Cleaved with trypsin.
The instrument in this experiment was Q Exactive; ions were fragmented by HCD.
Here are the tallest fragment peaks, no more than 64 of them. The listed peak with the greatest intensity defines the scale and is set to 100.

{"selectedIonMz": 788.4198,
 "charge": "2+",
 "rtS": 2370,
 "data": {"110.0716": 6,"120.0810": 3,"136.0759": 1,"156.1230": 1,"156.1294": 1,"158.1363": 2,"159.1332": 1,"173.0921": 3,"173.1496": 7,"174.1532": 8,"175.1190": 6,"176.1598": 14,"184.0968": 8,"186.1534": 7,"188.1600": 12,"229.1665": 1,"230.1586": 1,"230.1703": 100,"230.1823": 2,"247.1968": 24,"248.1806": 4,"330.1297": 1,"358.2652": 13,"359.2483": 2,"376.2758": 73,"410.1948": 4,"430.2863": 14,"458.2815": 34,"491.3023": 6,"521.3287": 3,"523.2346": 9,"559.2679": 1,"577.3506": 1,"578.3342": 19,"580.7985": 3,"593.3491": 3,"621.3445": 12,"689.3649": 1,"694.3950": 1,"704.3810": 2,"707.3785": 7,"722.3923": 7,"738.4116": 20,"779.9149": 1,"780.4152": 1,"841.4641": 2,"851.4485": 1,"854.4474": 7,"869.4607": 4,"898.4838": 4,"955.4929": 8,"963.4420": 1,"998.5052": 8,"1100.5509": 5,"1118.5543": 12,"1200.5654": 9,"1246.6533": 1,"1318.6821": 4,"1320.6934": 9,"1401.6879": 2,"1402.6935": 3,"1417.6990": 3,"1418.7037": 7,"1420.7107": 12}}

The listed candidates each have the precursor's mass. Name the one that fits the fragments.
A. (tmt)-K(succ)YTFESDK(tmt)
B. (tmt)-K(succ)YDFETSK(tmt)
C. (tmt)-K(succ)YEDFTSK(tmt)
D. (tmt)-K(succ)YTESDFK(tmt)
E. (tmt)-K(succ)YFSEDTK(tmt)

A, which is (tmt)-K(succ)YTFESDK(tmt).

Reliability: 90%
Fragment matches: 120.0810 [imm(F)] | 136.0759 [imm(Y)] | 230.1703 [cleaved tag] | 358.2652 [y1-H2O] | 359.2483 [y1-NH3] | 376.2758 [y1] | 430.2863 [a1] | 458.2815 [b1] | 491.3023 [y2] | 578.3342 [y3] | 593.3491 [a2] | 621.3445 [b2] | 689.3649 [y4-H2O] | 694.3950 [a3] | 704.3810 [b3-H2O] | 707.3785 [y4] | 722.3923 [b3] | 841.4641 [a4] | 851.4485 [b4-H2O] | 854.4474 [y5] | 869.4607 [b4] | 955.4929 [y6] | 998.5052 [b5] | 1100.5509 [y7-H2O] | 1118.5543 [y7] | 1200.5654 [b7]